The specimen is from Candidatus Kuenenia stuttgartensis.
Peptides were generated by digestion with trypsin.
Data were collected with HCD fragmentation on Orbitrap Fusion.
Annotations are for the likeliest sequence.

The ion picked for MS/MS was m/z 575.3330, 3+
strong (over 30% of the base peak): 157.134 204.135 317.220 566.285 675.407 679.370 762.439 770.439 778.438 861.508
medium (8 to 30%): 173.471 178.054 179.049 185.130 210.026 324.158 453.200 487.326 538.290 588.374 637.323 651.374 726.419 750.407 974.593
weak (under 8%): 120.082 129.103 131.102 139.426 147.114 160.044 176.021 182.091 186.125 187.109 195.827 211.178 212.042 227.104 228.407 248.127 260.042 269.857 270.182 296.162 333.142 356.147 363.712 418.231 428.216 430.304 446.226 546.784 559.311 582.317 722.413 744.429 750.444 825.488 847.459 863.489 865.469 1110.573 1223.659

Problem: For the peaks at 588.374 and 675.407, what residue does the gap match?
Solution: The two peaks differ by 87.033; this matches serine (S), residue mass 87.032.

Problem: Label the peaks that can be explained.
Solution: 147.114 y1 +K, 204.135 y2 +G, 317.220 y3 +I, 430.304 y4 +I, 487.326 y5 +G, 588.374 y6 +T, 675.407 y7 +S, 762.439 y8 +S, 861.508 y9 +V, 974.593 y10 +L, 770.439 y15 2+, 185.130 b2 +AI, 637.323 b6, 750.407 b7 +I, 863.489 b8 +L, 129.103 y1-H2O, 186.125 y2-H2O, 187.109 y2-NH3, 744.429 y8-H2O, 157.134 a2, 722.413 a7, 227.104 PE internal, 324.158 PPE internal, 333.142 SSTG internal, 356.147 PEE internal, 453.200 PPEE internal, 566.285 PPEEI internal, 582.317 PEEIL internal, 679.370 PPEEIL internal

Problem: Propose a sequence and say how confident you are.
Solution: AIPPEEILVSSTGIIGK (0.99)